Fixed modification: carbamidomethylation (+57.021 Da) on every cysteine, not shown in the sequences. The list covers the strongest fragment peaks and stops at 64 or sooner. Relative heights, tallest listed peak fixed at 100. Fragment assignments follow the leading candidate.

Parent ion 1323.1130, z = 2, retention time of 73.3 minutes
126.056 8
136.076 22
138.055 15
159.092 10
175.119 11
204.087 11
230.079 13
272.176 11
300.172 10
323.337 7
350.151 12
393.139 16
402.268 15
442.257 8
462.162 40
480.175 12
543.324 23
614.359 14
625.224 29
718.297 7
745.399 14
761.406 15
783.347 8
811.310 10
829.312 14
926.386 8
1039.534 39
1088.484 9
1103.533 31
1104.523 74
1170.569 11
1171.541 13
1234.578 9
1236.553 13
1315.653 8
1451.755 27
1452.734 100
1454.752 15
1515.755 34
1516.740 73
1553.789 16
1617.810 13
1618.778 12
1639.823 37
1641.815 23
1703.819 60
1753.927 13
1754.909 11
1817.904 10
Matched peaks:
y(1): 175.119
y(5): 543.324
y(6): 614.359
y(7): 745.399
y(10): 1103.533
y(11): 1234.578
y(14): 1515.755
y(16): 1703.819
b(2): 230.079
b(3): 393.139
b(4): 480.175
b(6): 829.312
y(10)-CH4SO: 1039.534
y(11)-CH4SO: 1170.569
y(14)-CH4SO: 1451.755
y(16)-CH4SO: 1639.823
b(4)-H2O: 462.162
b(5)-H2O: 625.224
b(6)-H2O: 811.310
immonium Y: 136.076
immonium W: 159.092
Plausible peptides:
1) NDYSYWLSTPALMPM[Oxidation]NMAPITGR	0.75
2) NDYSYWLSTPALMPMNM[Oxidation]APITGR	0.20
Source protein: Collagen alpha-3(IV) chain (COL4A3, Q01955); Protein positions: 1517-1539; Organism: Homo sapiens

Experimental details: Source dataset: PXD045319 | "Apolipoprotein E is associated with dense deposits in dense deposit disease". Taxonomy: Homo sapiens. The study compares the glomerular proteome of two forms of C3 glomerulopathy, dense deposit disease and C3 glomerulonephritis, to explain why deposits appear dense only in dense deposit disease. Glomeruli were laser-microdissected from kidney biopsies of patient cases and controls and analysed by label-free LC-MS/MS. Sample details: material: laser-microdissected glomeruli (FFPE kidney biopsy). The sample was digested using trypsin.